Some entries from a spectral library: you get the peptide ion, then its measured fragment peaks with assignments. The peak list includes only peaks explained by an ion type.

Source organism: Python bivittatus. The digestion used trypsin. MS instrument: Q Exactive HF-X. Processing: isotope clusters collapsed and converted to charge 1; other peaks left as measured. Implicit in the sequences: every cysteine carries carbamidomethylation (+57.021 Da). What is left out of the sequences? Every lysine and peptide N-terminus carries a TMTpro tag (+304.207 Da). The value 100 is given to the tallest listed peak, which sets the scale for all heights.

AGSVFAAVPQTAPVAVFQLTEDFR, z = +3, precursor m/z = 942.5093
1818.941[50] (y16+)|1593.825[15] (y14+)|1492.774[11] (y13+)|1421.742[100] (y12+)|1225.619[14] (y10+)|
1154.583[11] (y9+)|1055.516[16] (y8+)|1007.584[53] (b8+)|908.516[74] (b7+)|908.450[6] (y7+)|
837.479[70] (b6+)|780.388[4] (y6+)|766.441[68] (b5+)|667.304[4] (y5+)|619.373[50] (b4+)|
601.363[4] (b4-H2O+)|591.379[5] (a4+)|520.304[8] (b3+)|398.203[9] (internal-PQTA)|376.252[4] (b1+)|
327.166[15] (internal-PQT)|322.187[26] (y2+)|309.156[22] (internal-PQT-H2O)|305.215[5] (intact tag)|268.165[14] (internal-AVP)|
226.119[22] (internal-PQ)|197.128[3] (internal-VP)|175.119[6] (y1+)|169.134[5] (internal-VP-CO)|120.081[41] (imm F)
Certainty: near certain

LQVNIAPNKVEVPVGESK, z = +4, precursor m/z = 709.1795
1962.153[3] (y13+)|1914.165[7] (b12+)|1891.113[27] (y12+)|1815.099[17] (b11+)|1686.056[4] (b10+)|
1586.988[4] (b9+)|1148.648[3] (y8+)|1019.605[7] (y7+)|971.584[26] (internal-PNKVEV)|943.593[28] (b6+)|
926.564[4] (b6-NH3+)|920.537[70] (y6+)|902.527[5] (y6-H2O+)|872.553[14] (b5+)|872.516[30] (internal-PNKVE)|
844.558[5] (a5+)|823.485[9] (y5+)|759.468[100] (b4+)|743.473[17] (internal-PNKV)|731.473[6] (a4+)|
724.416[42] (y4+)|706.406[2] (y4-H2O+)|667.395[6] (y3+)|661.420[2] (internal-KVE)|645.426[40] (b3+)|
644.404[8] (internal-PNK)|617.431[3] (a3+)|546.357[70] (b2+)|538.352[25] (y2+)|518.361[4] (a2+)|
451.320[16] (y1+)|418.298[23] (b1+)|390.303[4] (a1+)|383.192[4] (internal-PVGE)|305.214[12] (intact tag)|
282.181[3] (internal-IAP)|254.150[4] (internal-PVG)|229.118[4] (internal-VE)|214.118[13] (internal-VN)|212.103[6] (internal-PN)|
197.128[11] (internal-VP)|169.133[25] (internal-VP-CO)
Certainty: near certain